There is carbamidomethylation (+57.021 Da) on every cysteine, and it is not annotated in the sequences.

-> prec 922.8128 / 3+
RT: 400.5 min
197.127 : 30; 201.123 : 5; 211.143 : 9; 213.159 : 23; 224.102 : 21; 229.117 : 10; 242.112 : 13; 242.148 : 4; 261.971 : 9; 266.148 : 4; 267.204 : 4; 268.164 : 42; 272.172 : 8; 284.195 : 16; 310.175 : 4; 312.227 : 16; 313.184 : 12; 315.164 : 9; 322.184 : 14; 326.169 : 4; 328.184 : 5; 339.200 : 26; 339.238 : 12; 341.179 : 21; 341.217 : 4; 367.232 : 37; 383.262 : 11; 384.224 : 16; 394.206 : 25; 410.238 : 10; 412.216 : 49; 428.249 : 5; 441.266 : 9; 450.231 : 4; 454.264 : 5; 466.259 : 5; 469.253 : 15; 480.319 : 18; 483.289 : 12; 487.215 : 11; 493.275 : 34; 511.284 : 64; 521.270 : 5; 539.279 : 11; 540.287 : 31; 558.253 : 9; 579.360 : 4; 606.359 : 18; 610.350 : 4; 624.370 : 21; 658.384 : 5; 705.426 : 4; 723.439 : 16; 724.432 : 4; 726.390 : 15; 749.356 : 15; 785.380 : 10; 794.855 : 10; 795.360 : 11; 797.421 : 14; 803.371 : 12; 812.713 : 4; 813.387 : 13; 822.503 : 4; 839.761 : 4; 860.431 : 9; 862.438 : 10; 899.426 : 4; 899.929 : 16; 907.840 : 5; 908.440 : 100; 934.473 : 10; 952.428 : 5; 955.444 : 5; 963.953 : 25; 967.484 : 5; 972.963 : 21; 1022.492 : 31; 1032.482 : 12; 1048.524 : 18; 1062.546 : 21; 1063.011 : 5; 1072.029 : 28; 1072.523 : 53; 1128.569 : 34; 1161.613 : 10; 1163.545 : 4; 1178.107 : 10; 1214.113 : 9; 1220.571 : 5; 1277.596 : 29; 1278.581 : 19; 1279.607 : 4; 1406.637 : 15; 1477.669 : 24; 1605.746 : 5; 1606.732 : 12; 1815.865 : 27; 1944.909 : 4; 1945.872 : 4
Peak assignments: y(17)^2 (908.440), b(6) (511.284), y(20)^2 M+1 (1072.523), b(5) (412.216), int PVA (268.164), int PVAV (367.232), y(21)^2 (1128.569), b(6)-18 (493.275), y(4) (540.287), y(19)^2 (1022.492), int PV (197.127), y(12) (1277.596), y(20)^2 (1072.029), y(17) (1815.865), int PIQ (339.200), y(18)-18^2 (963.953), b(5)-18 (394.206), y(14) (1477.669), int VI (213.159), b(4) (341.179), b(3)-18 (224.102), b(7) (624.370), y(18)^2 (972.963), b(7)-18 (606.359), y(9) (1048.524), y(17)-17^2 (899.929), b(8) (723.439), int VIV (312.227), int AVI (284.195), a(5) (384.224), y(6) (726.390), y(3) (469.253), y(13) (1406.637), y(7) (797.421), y(2) (322.184), b(3) (242.112), y(15)^2 (803.371), a(4) (313.184), a(6) (483.289), y(15)-17^2 M+1 (795.360), int PIQAE (539.279), int VAVI (383.262), y(22)^2 (1178.107), int VE (229.117), int PIQA (410.238), y(8) (934.473), y(15)-17^2 (794.855), int IVVE (441.266), int PI (211.143), b(25)-18^2 (1214.113), int VVE (328.184), y(15) (1605.746), y(20)-18^2 (1063.011), int VE-28 (201.123), y(11) (1220.571), y(18) (1944.909), b(8)-18 (705.426), int IQ (242.148), y(10) (1163.545), int VEP (326.169), y(17)-18^2 (899.426), int VVE-18 (310.175), b(9) (822.503)
Assignment: GSPVAVIVVEPIQAEGGDNHASVAFFR
Est. probability: 99%
Modified residues: none
Calculated mass: 2765.4137 Da
Precursor mass error: +1.0 ppm
Explained intensity: 80%
Backbone bonds with an ion: 21 of 26
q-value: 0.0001
Neutral mass: 2765.417 Da
Order not shown by the fragments: G1-P3, P11-I12, S22-V23, F26-R27

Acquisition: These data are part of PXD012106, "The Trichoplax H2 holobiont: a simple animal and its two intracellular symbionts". The specimen is from Trichoplax sp. H2. Metaproteomics of whole Trichoplax H2 animals hosting two intracellular bacterial symbionts. Pooled samples of 10 or 30 individuals were analysed to characterise symbiont physiology. No experimental contrast between conditions is designed. Recorded for this sample: material: whole animals. Enzyme used for proteolysis: trypsin. Fragment spectra were generated by HCD and measured on Q Exactive.